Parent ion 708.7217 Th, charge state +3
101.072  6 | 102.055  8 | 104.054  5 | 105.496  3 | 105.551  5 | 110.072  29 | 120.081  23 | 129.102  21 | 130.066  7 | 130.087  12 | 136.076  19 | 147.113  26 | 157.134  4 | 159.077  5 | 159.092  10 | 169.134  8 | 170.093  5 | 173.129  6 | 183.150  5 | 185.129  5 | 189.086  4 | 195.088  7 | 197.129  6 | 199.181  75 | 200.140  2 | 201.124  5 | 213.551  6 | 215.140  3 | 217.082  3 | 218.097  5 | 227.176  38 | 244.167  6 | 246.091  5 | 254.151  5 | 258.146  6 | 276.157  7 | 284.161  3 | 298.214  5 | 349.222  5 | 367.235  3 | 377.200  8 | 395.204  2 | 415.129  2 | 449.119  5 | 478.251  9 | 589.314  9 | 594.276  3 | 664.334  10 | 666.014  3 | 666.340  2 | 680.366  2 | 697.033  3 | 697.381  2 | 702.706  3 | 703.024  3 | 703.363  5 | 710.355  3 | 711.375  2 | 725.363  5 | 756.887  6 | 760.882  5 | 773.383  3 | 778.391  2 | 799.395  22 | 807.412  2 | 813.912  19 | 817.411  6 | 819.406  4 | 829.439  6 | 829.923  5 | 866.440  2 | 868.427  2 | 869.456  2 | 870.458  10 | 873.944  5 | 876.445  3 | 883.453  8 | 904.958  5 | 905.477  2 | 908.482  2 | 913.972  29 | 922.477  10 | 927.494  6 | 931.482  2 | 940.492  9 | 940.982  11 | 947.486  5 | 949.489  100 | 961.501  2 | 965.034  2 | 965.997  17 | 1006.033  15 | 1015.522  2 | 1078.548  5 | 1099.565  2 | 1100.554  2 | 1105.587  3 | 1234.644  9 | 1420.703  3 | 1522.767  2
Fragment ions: 102.055 is imm E; 129.102 is y1-H2O; 130.066 is y2-NH3++; 130.087 is y1-NH3; 136.076 is imm Y; 147.113 is y1; 157.134 is internal-LA-CO; 159.077 is internal-AS; 159.092 is imm W; 173.129 is internal-SI-CO; 185.129 is internal-LA; 189.086 is internal-ST; 199.181 is a2; 201.124 is internal-SI; 227.176 is b2; 258.146 is y2-H2O; 276.157 is y2; 298.214 is b3; 367.235 is b4-H2O; 377.200 is y3; 478.251 is y4; 664.334 is y5; 702.706 is precursor-H2O+++; 756.887 is y12++; 813.912 is y13++; 870.458 is y14++; 904.958 is y15-H2O++; 913.972 is y15++; 940.492 is y16-H2O++; 940.982 is y16-NH3++; 949.489 is y16++; 1006.033 is y17++
Likeliest peptide: LLASINSTVRLYEWTTEK (fairly confident, 90%)
Formula: C96H154N24O30; Precursor error: +8.0 ppm; Intensity explained: 59%; Cleavages seen: 11 of 17; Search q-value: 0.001; Species: Mus musculus; Observed mass: 2123.143 Da

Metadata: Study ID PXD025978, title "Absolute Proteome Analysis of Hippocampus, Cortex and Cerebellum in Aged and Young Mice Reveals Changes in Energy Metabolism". Organism of origin: Mus musculus. Recorded for this sample: strain: C57BL/10J; extract: SDS lysate, MED FASP LysC and trypsin digest. The peptides result from digestion with trypsin. Instrument and fragmentation method: Q Exactive HF, HCD.